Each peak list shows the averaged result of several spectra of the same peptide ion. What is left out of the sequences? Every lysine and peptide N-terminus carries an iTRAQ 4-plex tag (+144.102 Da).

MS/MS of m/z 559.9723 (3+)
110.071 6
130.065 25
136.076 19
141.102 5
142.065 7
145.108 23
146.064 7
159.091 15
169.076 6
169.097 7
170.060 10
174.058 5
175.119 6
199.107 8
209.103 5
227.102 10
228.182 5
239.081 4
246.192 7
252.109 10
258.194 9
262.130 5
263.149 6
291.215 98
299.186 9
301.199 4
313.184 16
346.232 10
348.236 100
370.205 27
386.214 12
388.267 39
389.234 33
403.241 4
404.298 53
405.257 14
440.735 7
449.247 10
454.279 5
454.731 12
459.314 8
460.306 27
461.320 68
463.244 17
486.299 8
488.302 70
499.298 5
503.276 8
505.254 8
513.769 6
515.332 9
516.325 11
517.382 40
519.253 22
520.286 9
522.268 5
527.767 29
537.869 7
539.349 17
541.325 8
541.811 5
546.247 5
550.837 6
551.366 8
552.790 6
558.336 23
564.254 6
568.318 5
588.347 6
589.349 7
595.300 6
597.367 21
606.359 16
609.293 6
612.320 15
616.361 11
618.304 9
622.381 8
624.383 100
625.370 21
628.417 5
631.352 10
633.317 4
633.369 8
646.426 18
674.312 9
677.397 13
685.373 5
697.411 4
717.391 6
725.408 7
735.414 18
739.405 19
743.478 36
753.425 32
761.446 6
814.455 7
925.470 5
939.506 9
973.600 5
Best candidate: LMVHNWEYLGK
Confidence: 99%
Competing matches: n/a
Formula: C73[13C]6H120N18[15N]2O18S
Monoisotopic mass: 1676.8952 Da
Matched intensity: 50%
Bonds covered: 10 of 10
Residues whose order the peaks leave open: none
Peaks accounted for:
* 291.215 = y1
* 348.236 = y2
* 461.320 = y3
* 624.383 = y4
* 753.425 = y5
* 939.506 = y6
* 258.194 = b1
* 389.234 = b2
* 488.302 = b3
* 313.184 = b4++
* 739.405 = b5
* 370.205 = b5++
* 463.244 = b6++
* 527.767 = b7++
* 609.293 = b8++
* 735.414 = y5-H2O
* 454.731 = b6-NH3++
* 519.253 = b7-NH3++
* 460.306 = a3
* 252.109 = int HN
* 110.071 = imm(H)
* 136.076 = imm(Y)
* 159.091 = imm(W)
* 145.108 = whole tag

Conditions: Organism: Plasmodium falciparum. Dissociation method: HCD.